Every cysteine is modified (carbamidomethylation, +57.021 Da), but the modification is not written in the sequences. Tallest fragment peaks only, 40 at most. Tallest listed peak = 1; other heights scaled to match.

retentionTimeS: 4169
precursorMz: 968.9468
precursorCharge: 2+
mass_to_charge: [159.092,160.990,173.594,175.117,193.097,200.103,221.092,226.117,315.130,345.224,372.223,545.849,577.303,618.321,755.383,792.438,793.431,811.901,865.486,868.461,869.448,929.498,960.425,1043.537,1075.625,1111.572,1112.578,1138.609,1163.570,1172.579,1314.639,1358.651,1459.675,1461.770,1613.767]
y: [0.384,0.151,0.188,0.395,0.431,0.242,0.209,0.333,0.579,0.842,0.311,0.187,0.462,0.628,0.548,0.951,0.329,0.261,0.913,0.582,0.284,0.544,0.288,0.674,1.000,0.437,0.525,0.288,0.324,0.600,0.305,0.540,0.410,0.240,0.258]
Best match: AQDYTWENHGFSLVNR
Probability: 99%
Mods: none
Calculated monoisotopic mass: 1935.8864 Da
Error: -3.8 ppm
Matched intensity: 35%
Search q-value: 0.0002
Source protein: Sestrin-3 (SESN3, P58005)
Position in protein: 351-366
Species: Homo sapiens
Measured neutral mass: 1935.879 Da
Residues whose order the peaks leave open: A1-Q2, Y4-T5, G10-N15
Ion assignments: y1 = 175.117; y7 = 792.438; y8 = 929.498; y9 = 1043.537; y10 = 1172.579; y11 = 1358.651; y13^2 = 811.901; b2 = 200.103; b3 = 315.130; parent-NH3^2 = 960.425; immonium W = 159.092

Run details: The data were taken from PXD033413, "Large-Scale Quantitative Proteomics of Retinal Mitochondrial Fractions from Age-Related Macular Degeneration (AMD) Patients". The sample comes from Homo sapiens. Sample details: material: retinal pigment epithelium, organelle-enriched fraction; clinical group: early AMD (Minnesota Grading System stage 2). Protein digestion was performed with trypsin. MS used: Orbitrap Fusion Lumos.